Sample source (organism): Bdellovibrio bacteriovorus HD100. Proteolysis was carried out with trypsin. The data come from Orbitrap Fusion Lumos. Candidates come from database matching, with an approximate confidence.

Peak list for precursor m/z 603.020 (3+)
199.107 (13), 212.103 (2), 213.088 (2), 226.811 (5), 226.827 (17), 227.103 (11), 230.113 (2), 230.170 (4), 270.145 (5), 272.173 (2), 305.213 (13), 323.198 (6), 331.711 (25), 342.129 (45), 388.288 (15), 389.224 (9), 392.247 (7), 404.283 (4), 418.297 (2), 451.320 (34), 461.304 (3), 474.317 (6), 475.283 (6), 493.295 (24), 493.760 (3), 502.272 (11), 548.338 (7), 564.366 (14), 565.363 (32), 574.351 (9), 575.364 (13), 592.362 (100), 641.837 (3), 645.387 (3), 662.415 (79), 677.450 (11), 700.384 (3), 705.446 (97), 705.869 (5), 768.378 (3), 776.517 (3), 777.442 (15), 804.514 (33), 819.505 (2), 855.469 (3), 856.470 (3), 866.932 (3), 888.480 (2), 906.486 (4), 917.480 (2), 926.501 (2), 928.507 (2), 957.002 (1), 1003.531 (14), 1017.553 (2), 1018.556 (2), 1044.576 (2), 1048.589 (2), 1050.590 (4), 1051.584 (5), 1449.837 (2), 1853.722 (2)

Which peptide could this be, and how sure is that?
[TMTpro]-STVIVPEDPNK[TMTpro]
Certainty: secure, 99%
Other contenders: none close

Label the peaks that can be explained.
{"int PE-CO": 199.11, "int PN": 212.10, "int DP": 213.09, "int PE": 227.10, "intact tag": 305.21, "y3-NH3²⁺": 323.20, "y3²⁺": 331.71, "int PED": 342.13, "y4²⁺": 389.22, "b1": 392.25, "y1": 451.32, "b2-H2O": 475.28, "b2": 493.30, "y6-NH3²⁺": 493.76, "y6²⁺": 502.27, "y2-NH3": 548.34, "a3": 564.37, "y2": 565.36, "b3-H2O": 574.35, "b3": 592.36, "y3-NH3": 645.39, "y3": 662.42, "a4": 677.45, "b4": 705.45, "a5": 776.52, "y4": 777.44, "b5": 804.51, "y5-H2O": 888.48, "y5": 906.49, "y6": 1003.53}

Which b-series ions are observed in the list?
b1, b2, b3, b4 and b5.